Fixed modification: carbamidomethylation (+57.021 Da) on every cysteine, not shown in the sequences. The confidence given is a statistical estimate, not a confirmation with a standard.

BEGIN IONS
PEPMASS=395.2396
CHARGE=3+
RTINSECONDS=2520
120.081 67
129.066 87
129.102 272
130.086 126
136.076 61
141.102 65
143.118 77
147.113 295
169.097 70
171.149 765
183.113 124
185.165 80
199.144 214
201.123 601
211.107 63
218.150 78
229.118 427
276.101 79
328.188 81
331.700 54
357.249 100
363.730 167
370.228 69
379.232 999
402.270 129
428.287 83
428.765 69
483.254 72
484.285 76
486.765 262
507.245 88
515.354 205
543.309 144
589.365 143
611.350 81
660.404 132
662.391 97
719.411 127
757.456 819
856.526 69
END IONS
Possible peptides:
  VVEVPASNLKK (0.99)
Modifications: none | Precursor mass error: -0.2 ppm | Intensity explained: 72% | Cleavages seen: 6 of 10 | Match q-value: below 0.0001 | Order not fixed by the main ion series: S7-K10
Fragment assignments: 379.232 is y7^2+; 757.456 is y7; 171.149 is a2; 201.123 is int(VE-CO); 229.118 is int(VE); 147.113 is y1; 129.102 is y1-H2O; 199.144 is b2; 589.365 is y5; 660.404 is y6; 130.086 is y1-NH3; 611.350 is int(PASNLK); 328.188 is b3; 484.285 is y9-H2O^2+; 483.254 is int(PASNL); 169.097 is int(PA); 370.228 is y7-H2O^2+; 428.765 is y8^2+; 856.526 is y8; 141.102 is int(PA-CO); 211.107 is int(VE-H2O)
Further peaks fit a co-eluting peptide: AGM(+15.99)IALAK [z=2] - 129.066 is b2; 218.150 is y2; 276.101 is b3; 402.270 is y4; 515.354 is y5; 662.391 is y6; 719.411 is y7

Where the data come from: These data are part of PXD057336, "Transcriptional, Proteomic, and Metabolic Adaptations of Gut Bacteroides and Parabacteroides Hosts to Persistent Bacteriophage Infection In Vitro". Proteolysis: trypsin. Instrument: Orbitrap Exploris 480, HCD.